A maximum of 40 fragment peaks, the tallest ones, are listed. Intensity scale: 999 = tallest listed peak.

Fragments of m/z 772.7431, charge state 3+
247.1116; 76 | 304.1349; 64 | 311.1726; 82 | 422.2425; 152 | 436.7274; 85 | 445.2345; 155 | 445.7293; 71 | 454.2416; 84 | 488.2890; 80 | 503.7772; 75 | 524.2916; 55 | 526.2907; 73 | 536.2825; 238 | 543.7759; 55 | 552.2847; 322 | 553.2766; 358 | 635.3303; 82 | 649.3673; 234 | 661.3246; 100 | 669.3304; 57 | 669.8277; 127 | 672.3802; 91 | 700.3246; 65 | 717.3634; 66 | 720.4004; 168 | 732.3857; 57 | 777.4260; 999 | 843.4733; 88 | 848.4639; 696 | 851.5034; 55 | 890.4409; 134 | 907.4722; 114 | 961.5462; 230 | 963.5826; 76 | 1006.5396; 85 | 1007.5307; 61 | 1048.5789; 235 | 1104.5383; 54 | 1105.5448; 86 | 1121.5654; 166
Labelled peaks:
ion	m/z
y4	422.2425
y5 +N	536.2825
y6 +L	649.3673
y7 +A	720.4004
y8 +G	777.4260
y9 +A	848.4639
y10 +L	961.5462
y11 +S	1048.5789
b5	552.2847
b8 +PTR[Deamidated]	907.4722
b8^2+	454.2416
b9 +V	1006.5396
b9^2+	503.7772
b10 +D	1121.5654
b5-CH4SO	488.2890
b8-CH4SO	843.4733
b8-NH3	890.4409
b8-H2O^2+	445.2345
b8-NH3^2+	445.7293
b10-NH3	1104.5383
b12-H2O^2+	669.3304
b12-NH3^2+	669.8277
a5	524.2916
Candidates, best first:
1) M[Oxidation]PPPLPTR[Deamidated]VDFSLAGALNAGFK (weak, 60%)
2) MPP[Oxidation]PLPTR[Deamidated]VDFSLAGALNAGFK (very weak, 10%)
3) MPPP[Oxidation]LPTR[Deamidated]VDFSLAGALNAGFK (very weak, 10%)
4) MP[Oxidation]PPLPTR[Deamidated]VDFSLAGALNAGFK (very weak, 10%)
Positional isomers that this scan does not fully resolve.
Organism: Homo sapiens
Measured neutral mass: 2315.207 Da

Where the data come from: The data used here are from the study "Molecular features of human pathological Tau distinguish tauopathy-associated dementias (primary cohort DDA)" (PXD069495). The analysed material came from Homo sapiens. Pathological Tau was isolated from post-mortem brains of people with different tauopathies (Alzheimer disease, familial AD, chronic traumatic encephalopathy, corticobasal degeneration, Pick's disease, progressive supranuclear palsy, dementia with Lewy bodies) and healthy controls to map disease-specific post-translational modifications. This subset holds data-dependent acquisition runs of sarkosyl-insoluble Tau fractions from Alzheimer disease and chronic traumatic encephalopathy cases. Experimental condition: material: cerebral cortex; clinical group: Alzheimer disease; extract: sarkosyl-insoluble fraction. The peptides result from digestion with trypsin. Measured on timsTOF Pro.